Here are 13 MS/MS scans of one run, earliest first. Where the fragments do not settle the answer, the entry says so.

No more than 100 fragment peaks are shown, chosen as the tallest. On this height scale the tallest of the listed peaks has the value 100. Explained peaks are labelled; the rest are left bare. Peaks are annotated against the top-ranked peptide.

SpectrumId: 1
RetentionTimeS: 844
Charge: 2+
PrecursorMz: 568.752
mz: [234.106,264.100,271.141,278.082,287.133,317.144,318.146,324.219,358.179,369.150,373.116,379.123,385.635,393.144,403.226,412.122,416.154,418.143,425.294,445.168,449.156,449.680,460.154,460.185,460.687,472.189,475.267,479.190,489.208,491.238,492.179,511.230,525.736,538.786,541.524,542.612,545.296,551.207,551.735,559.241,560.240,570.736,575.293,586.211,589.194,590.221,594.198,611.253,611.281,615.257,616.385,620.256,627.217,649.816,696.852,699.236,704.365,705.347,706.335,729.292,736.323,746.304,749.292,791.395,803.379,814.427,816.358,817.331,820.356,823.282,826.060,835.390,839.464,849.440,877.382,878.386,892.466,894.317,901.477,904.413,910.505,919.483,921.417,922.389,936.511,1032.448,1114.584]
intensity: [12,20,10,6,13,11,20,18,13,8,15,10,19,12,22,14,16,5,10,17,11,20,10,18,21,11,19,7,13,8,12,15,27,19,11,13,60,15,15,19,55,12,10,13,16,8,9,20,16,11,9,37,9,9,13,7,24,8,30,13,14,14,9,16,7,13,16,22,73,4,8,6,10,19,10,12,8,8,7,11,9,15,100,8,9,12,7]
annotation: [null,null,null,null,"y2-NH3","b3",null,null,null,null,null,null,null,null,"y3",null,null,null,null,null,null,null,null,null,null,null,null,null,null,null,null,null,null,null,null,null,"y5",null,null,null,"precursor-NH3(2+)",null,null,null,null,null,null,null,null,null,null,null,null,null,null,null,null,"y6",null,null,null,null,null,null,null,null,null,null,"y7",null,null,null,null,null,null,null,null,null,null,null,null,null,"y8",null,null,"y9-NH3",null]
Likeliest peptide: SQTDC(+57.02)AAVER (0.99)

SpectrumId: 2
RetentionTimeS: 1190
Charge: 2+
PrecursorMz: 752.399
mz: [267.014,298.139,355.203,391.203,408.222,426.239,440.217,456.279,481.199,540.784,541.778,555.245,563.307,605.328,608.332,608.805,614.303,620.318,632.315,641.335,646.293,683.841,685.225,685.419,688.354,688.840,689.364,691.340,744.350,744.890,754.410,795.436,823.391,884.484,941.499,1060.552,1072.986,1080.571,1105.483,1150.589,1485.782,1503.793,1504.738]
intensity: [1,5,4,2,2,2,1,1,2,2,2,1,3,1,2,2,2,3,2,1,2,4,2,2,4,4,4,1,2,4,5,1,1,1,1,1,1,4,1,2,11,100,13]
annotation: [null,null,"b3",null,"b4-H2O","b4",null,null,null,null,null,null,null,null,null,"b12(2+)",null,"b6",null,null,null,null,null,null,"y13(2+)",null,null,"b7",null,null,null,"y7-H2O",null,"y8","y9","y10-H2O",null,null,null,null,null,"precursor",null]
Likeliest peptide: KPEAHGAEPEVALR (0.90)

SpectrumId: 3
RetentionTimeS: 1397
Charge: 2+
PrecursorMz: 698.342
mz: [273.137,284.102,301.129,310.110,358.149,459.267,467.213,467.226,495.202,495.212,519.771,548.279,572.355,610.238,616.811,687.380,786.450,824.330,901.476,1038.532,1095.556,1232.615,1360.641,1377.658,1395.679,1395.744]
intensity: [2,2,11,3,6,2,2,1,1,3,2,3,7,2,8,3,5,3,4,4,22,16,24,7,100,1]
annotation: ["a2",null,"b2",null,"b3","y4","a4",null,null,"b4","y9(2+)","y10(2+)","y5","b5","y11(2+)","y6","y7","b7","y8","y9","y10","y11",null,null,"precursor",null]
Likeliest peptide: YHGHDVDLNGLR (0.99)

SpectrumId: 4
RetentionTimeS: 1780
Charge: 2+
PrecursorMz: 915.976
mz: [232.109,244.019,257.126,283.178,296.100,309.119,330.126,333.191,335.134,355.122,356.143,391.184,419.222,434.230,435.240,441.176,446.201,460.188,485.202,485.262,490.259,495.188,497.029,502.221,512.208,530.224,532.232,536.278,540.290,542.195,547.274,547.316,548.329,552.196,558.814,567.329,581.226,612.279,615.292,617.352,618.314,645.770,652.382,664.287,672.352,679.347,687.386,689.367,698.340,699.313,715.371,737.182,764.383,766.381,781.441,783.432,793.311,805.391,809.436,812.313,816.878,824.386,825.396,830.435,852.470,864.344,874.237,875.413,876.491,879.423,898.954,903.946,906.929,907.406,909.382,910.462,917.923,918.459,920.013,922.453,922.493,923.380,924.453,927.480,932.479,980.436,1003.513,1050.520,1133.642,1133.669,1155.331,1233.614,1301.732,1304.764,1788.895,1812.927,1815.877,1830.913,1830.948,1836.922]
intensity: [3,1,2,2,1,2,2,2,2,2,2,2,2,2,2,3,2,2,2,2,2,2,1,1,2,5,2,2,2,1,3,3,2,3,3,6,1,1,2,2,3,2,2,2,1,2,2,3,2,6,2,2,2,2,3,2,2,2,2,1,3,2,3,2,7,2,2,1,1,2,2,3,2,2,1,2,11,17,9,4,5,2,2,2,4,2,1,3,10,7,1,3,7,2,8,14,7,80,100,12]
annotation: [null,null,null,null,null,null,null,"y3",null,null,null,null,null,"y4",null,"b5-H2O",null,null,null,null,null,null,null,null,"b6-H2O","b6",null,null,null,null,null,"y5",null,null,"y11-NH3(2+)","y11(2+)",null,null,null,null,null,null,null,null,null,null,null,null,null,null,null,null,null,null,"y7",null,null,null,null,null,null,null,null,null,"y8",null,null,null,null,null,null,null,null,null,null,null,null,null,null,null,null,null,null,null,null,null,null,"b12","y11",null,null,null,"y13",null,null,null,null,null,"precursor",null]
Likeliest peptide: SQGADAPAPLAAPHLTSAR (0.90)

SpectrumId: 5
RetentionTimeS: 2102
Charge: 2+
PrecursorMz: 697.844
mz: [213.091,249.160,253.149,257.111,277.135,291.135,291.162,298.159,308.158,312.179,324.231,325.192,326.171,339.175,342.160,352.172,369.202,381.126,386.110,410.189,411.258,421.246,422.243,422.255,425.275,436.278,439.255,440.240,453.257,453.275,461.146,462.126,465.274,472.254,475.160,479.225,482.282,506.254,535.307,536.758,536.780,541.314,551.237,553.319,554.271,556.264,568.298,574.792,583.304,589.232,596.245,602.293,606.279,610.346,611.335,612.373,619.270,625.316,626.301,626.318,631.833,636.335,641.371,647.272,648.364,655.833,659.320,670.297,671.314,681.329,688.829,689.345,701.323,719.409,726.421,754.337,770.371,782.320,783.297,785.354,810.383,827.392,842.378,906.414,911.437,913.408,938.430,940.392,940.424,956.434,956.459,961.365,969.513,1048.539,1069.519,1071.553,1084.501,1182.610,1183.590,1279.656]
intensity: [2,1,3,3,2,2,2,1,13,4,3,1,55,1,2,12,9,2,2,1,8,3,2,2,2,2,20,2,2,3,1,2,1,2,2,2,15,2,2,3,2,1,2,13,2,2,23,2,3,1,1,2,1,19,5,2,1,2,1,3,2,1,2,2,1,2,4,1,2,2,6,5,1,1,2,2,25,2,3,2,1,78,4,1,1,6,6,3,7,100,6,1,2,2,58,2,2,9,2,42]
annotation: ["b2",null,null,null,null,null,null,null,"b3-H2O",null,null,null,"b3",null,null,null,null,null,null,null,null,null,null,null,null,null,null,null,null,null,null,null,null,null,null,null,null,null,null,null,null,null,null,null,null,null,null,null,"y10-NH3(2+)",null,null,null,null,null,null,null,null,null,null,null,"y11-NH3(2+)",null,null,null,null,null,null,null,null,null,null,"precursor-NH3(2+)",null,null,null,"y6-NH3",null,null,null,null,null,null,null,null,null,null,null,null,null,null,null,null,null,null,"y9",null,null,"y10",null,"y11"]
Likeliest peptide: DPLVQAFFAC(+57.02)AR (0.40); alternatively none of these (0.60)

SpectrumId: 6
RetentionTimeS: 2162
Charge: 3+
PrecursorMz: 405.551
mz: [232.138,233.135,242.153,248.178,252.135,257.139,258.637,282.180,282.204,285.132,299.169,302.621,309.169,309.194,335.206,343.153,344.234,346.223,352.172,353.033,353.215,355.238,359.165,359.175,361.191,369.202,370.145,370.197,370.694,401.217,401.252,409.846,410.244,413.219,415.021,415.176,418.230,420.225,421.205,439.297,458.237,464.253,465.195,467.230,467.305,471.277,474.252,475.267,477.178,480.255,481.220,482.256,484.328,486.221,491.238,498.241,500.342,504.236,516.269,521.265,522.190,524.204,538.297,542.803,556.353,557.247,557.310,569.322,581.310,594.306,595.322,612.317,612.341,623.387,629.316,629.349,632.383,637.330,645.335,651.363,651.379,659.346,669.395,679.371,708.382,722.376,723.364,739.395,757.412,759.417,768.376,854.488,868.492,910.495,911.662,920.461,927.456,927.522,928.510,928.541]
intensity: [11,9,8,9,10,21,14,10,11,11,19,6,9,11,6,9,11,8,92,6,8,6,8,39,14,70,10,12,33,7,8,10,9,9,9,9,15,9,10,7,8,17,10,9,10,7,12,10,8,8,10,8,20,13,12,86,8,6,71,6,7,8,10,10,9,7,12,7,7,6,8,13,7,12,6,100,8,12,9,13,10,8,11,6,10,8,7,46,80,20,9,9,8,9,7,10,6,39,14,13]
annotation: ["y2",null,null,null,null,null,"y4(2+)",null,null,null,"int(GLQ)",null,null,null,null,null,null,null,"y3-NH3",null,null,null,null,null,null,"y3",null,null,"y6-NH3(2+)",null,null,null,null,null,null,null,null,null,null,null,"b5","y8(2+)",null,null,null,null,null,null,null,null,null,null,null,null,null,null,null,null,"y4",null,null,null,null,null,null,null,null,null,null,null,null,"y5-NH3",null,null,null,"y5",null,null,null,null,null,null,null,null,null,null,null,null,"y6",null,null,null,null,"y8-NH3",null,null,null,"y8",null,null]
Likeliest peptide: MGVGLQLFHGR (0.99)

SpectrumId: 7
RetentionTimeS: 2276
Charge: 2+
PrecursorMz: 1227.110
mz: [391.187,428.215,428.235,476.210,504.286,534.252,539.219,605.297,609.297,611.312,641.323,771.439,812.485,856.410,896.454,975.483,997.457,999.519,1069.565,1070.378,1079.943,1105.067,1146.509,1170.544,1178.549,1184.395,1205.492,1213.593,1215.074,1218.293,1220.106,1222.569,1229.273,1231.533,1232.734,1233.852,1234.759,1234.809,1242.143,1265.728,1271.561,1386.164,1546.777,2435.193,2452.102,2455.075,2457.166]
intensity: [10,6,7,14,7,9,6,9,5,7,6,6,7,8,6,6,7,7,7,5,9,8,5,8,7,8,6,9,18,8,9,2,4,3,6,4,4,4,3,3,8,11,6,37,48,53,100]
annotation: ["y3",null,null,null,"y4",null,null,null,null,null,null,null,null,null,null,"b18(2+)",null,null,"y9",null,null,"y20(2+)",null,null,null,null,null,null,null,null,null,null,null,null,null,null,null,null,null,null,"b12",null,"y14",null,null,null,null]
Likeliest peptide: EDVNQAIHSYGGITLHDVITDR (0.90)

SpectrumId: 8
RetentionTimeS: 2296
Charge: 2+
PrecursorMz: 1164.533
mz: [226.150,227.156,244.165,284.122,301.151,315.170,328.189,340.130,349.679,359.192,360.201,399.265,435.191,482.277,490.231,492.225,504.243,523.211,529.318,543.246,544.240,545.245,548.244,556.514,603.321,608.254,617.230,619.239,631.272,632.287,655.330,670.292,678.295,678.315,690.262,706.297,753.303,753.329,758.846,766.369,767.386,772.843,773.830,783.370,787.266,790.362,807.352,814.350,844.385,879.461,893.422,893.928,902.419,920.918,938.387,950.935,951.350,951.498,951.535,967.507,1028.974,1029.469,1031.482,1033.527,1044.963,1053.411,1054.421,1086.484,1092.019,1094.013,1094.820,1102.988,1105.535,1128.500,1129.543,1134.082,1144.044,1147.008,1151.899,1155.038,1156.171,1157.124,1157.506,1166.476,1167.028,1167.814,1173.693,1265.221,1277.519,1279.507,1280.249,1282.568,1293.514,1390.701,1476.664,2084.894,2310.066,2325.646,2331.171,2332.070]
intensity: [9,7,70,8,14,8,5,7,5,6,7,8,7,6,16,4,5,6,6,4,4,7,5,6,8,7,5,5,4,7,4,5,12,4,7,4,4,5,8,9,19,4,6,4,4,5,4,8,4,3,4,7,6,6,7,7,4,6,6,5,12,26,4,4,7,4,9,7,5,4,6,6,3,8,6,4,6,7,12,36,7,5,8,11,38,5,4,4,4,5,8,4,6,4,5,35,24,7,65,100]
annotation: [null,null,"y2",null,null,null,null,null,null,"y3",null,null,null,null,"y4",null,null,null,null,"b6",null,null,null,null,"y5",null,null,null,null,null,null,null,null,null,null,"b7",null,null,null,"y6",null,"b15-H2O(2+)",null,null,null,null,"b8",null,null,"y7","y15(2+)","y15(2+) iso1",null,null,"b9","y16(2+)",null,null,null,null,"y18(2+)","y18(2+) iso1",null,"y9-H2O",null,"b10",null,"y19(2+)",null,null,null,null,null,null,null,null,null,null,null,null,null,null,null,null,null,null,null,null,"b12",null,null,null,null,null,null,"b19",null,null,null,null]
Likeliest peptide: VGDGVDYTMDHSTAIYLMDPK (0.99)

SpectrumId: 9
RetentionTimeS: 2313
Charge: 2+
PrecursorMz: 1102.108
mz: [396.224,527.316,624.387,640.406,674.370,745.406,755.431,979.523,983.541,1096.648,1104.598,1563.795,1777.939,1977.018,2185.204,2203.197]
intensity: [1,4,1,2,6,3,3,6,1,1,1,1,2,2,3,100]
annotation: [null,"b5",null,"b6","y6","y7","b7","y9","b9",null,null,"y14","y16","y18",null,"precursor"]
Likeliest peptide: IIAQTLDIDIQPHAPSLETK (0.90)

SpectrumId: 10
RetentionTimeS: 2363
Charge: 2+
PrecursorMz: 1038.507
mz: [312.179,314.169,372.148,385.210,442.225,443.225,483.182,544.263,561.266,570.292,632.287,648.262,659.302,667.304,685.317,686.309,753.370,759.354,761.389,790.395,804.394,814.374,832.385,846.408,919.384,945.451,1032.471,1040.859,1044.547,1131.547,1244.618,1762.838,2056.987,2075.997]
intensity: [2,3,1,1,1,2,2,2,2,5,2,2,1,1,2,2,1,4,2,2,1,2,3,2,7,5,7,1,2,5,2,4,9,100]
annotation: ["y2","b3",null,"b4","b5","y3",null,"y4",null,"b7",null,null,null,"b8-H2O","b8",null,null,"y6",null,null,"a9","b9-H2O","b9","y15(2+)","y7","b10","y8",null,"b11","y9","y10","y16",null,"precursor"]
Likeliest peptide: ALEAGGADFLVLC(+57.02)TNTMHR (0.99)

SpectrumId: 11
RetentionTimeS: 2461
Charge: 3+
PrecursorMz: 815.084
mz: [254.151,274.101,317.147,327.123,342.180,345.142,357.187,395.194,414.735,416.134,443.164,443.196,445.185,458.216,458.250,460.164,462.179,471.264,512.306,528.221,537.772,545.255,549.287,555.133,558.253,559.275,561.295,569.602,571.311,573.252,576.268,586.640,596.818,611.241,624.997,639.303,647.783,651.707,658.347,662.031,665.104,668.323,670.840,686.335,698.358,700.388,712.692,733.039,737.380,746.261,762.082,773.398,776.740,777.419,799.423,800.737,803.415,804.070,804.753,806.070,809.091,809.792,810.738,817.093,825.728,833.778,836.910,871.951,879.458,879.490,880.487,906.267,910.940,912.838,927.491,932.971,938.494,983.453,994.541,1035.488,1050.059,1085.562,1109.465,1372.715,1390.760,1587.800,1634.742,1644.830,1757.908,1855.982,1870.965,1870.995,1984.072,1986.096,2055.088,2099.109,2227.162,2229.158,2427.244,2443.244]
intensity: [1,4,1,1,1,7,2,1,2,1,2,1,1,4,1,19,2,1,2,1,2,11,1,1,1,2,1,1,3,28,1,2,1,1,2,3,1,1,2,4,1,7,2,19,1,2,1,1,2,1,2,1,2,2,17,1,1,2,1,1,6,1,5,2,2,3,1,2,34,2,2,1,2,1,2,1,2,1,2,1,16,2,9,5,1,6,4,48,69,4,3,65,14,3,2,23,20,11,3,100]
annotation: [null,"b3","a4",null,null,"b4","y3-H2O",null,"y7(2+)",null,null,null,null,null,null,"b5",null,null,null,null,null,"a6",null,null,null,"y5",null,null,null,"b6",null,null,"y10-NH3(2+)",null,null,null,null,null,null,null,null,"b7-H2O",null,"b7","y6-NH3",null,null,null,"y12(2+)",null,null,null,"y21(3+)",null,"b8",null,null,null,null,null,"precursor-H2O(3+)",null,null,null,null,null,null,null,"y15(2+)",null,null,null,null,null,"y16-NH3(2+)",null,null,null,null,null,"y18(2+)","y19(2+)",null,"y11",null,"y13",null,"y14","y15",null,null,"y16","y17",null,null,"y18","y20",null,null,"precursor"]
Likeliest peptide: DTGADIILGNTYHLMLRPSAER (0.99)

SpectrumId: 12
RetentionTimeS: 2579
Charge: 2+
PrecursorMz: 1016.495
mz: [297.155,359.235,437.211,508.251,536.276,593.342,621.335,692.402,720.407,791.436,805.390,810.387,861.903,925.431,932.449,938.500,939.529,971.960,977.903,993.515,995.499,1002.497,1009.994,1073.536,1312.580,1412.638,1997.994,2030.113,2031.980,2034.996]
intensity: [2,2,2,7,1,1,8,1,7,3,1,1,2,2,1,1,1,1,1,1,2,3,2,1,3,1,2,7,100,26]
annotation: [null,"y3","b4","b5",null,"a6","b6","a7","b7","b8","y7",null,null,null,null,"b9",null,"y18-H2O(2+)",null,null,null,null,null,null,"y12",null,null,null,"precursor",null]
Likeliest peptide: ALDHALVAFSSDMAEDLAR (0.90)

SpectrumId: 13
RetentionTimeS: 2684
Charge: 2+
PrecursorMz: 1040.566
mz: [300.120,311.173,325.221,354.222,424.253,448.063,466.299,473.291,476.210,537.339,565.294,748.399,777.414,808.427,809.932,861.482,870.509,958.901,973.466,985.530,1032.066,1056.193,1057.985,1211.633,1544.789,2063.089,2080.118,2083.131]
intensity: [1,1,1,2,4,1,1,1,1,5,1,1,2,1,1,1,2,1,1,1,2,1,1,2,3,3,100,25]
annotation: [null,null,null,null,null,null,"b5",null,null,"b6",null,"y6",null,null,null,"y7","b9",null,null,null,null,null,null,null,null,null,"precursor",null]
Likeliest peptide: LPAAIAPHVFSDIFETPVR (0.90)

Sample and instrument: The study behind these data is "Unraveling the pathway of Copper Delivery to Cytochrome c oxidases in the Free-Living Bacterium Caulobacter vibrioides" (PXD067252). Source species: Caulobacter vibrioides NA1000. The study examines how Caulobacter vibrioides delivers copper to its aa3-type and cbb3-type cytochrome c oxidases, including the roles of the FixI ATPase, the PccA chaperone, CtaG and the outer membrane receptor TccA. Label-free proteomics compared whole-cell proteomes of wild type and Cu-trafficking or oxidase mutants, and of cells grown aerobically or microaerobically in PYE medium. Conditions of this sample: strain: NA1000; material: whole cells. Digestion: trypsin. Recorded on timsTOF Pro.